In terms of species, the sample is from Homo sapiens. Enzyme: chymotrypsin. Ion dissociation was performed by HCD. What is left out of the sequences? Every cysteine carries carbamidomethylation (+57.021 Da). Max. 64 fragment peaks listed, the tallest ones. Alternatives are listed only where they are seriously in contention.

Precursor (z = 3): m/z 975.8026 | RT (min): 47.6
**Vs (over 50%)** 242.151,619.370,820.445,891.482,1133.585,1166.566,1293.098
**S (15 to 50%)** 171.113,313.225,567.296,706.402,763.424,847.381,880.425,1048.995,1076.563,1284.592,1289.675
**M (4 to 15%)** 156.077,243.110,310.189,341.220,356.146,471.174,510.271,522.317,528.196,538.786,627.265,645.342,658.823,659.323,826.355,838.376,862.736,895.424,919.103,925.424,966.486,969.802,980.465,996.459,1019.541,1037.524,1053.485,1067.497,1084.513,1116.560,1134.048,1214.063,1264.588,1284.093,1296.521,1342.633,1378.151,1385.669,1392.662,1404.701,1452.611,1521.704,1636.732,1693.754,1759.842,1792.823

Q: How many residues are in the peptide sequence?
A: 30 residues long.

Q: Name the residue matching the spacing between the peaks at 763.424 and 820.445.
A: The interval measures 57.021 and matches glycine (G), residue mass 57.021.

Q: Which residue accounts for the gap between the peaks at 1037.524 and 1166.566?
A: A gap of 129.042 fits glutamate (E), residue mass 129.043.

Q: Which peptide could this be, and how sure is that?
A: VAAVGTCVAHAEPEEDGVGGQAGGSPPRLH, 99%

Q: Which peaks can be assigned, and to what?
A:
- y1, 156.077
- y4, 522.317
- y5, 619.370
- y5++, 310.189
- y6, 706.402
- y7, 763.424
- y8, 820.445
- y9, 891.482
- y10, 1019.541
- y10++, 510.271
- y11, 1076.563
- y11++, 538.786
- y12, 1133.585
- y12++, 567.296
- y14, 1289.675
- y14++, 645.342
- y15, 1404.701
- y18, 1759.842
- y18++, 880.425
- y20++, 980.465
- y21++, 1048.995
- y22++, 1084.513
- y23++, 1134.048
- y24++, 1214.063
- y25++, 1264.588
- y26++, 1293.098
- y27++, 1342.633
- y27+++, 895.424
- y28++, 1378.151
- y28+++, 919.103
- b2, 171.113
- b3, 242.151
- b4, 341.220
- b7, 659.323
- b10, 966.486
- b11, 1037.524
- b12, 1166.566
- b14, 1392.662
- b15, 1521.704
- b16, 1636.732
- b17, 1693.754
- b17++, 847.381
- b18, 1792.823
- b19++, 925.424
- b22++, 1053.485
- b29++, 1385.669
- y12-NH3, 1116.560
- y26-H2O++, 1284.093
- y26-NH3++, 1284.592
- b17-H2O++, 838.376
- a4, 313.225
- p-H2O+++, 969.802
- GGQ internal, 243.110
- EPE internal, 356.146
- PEED internal, 471.174
- PEEDG internal, 528.196
- PEEDGV internal, 627.265